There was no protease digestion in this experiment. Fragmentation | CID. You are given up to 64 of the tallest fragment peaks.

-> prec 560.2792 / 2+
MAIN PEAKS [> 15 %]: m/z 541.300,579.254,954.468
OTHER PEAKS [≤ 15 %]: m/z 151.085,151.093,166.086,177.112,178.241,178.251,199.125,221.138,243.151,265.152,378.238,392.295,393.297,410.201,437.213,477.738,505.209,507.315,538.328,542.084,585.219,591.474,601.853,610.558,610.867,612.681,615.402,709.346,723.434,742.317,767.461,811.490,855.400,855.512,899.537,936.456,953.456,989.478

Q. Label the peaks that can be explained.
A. y1 +F = 166.09 | y2 +V = 265.15 | y3 +I = 378.24 | y4 +Y = 541.30 | b5 = 579.25 | b6 +Y = 742.32 | b7 +I = 855.40 | b8 +V = 954.47 | b8-H2O = 936.46

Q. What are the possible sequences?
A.
1) ATYGWYIVF [0.99]

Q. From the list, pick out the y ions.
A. y1, y2, y3 and y4.

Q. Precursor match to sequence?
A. Calculated m/z: 560.2791; error: +0.1 ppm.